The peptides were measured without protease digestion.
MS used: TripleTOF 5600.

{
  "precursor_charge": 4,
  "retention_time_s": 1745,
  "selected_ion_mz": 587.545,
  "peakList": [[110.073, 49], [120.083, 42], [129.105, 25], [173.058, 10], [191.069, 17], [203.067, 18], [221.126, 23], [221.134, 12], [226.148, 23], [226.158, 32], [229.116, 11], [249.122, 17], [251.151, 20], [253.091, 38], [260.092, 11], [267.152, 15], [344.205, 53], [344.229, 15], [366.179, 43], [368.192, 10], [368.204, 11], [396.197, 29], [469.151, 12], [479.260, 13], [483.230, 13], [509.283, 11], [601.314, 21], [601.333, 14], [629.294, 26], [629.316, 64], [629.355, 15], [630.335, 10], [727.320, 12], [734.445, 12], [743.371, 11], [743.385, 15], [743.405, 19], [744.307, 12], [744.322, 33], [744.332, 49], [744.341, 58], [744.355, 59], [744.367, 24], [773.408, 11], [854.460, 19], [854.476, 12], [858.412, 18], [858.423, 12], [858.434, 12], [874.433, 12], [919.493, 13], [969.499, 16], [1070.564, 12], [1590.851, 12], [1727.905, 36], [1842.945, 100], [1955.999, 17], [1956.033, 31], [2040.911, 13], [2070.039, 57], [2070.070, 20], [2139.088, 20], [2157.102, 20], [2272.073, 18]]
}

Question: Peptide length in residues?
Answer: Peptide length = 20 residues.

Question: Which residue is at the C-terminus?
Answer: G, that is, glycine.

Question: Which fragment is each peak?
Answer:
191.069,y2 +DG
483.230,b4
744.341,b6 +FN
969.499,b8 +PK
1070.564,b9 +T
1590.851,b13
1727.905,b14 +H
1842.945,b15 +D
1955.999,b16 +I
2070.070,b17 +N
2157.102,b18 +S
2272.073,b19 +D
173.058,y2-H2O
260.092,y3-H2O
727.320,b6-NH3
2139.088,b18-H2O
366.179,internal LHD
368.204,internal PNR
396.197,internal TFF
479.260,internal ILHD
509.283,internal TFFI
629.316,internal PNRFN
110.073,H immonium
120.083,F immonium

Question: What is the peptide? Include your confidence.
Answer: DPNRFNPKTFFILHDINSDG [secure]

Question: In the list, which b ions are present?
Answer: b4, b6, b8, b9, b13, b14, b15, b16, b17, b18 and b19.

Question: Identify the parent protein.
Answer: Nucleobindin-1 (NUCB1, Q02818), residues 239 to 258.

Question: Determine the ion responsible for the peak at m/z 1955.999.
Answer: The peak at m/z 1955.999 is assigned to b16, which represents the first 16 residues (DPNRFNPKTFFILHDI), charge 1+.